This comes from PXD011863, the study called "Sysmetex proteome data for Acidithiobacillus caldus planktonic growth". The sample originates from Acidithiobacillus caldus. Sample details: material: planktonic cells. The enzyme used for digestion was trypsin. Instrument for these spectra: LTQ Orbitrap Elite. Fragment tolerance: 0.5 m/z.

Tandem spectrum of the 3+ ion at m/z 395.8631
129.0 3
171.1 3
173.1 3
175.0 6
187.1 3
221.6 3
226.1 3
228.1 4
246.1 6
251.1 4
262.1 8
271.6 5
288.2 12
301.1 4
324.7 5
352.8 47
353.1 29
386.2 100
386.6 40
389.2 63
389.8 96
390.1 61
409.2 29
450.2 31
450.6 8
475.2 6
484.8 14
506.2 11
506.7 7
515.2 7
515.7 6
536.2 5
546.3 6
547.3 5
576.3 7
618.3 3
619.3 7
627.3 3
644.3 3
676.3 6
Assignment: ERRYGDFSR
Reliability: confident
Next best: -
Modified residues: none
Elemental formula: C50H76N18O16
Precursor mass error: -1.0 ppm
Bond coverage: 5 of 8
From protein: Heat-shock protein Hsp20 (BAE27_12030, A0A1E7YSW6)
Protein positions: 100-108
Order taken from the database: R3-D6
Annotation:
129.0 3 n/a
171.1 3 n/a
173.1 3 n/a
175.0 6 y1
187.1 3 n/a
221.6 3 n/a
226.1 3 n/a
228.1 4 n/a
246.1 6 n/a
251.1 4 n/a
262.1 8 y2
271.6 5 n/a
288.2 12 n/a
301.1 4 n/a
324.7 5 n/a
352.8 47 y8³⁺
353.1 29 n/a
386.2 100 n/a
386.6 40 n/a
389.2 63 b6²⁺
389.8 96 n/a
390.1 61 n/a
409.2 29 y3
450.2 31 n/a
450.6 8 y7²⁺
475.2 6 n/a
484.8 14 n/a
506.2 11 b8²⁺
506.7 7 n/a
515.2 7 n/a
515.7 6 n/a
536.2 5 n/a
546.3 6 n/a
547.3 5 n/a
576.3 7 n/a
618.3 3 n/a
619.3 7 n/a
627.3 3 n/a
644.3 3 n/a
676.3 6 n/a